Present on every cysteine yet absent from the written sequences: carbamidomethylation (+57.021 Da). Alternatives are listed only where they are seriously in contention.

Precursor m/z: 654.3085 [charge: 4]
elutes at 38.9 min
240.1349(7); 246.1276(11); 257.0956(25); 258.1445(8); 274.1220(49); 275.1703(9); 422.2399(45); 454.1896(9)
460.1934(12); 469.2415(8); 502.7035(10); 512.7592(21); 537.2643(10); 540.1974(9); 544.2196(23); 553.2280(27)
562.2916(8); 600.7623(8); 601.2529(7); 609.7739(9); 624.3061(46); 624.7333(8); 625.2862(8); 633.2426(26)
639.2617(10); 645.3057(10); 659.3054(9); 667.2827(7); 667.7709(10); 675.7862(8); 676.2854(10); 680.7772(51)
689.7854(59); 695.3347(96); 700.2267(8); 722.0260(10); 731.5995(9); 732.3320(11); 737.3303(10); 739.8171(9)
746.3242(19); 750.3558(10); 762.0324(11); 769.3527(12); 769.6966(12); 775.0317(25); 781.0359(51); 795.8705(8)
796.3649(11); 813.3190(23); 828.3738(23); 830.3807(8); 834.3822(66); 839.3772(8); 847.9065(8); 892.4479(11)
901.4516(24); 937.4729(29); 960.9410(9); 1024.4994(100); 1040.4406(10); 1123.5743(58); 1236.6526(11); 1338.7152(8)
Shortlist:
#1 LCCQNHPETHTLVSK(+114.04)ASDFQK | 99%
Molecular formula: C109H172N34O37S2
Bonds covered: 13 of 20
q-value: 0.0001
Source protein: NFX1-type zinc finger-containing protein 1 (Znfx1, Q8R151)
Position in protein: 1255-1275
Protein's organism: Mus musculus
Neutral mass: 2613.205 Da
Explained peaks:
mz,ion
246.1276,a2
258.1445,y2-NH3
274.1220,b2
275.1703,y2
422.2399,y3
460.1934,b11^3+
469.2415,y7^2+
512.7592,y8^2+
537.2643,y4
540.1974,internal CQNH
562.2916,y9^2+
624.3061,y5
639.2617,b10^2+
680.7772,b11-H2O^2+
689.7854,b11^2+
695.3347,y6
737.3303,b12-H2O^2+
746.3242,b12^2+
781.0359,y19^3+
795.8705,b13^2+
796.3649,b13^2+ isotope
813.3190,b6
830.3807,b14-H2O^2+
834.3822,y20^3+
839.3772,b14^2+
892.4479,y15-H2O^2+
901.4516,y15^2+
937.4729,y7
1024.4994,y8
1123.5743,y9
1236.6526,y10

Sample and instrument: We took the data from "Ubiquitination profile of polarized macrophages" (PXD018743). The sample was obtained from Mus musculus. Recorded for this sample: material: macrophages; treatment: lipopolysaccharide; extract: K-ε-GG ubiquitin remnant peptide enrichment. The protease used was trypsin. Mass spectrometer Q Exactive, fragmentation HCD.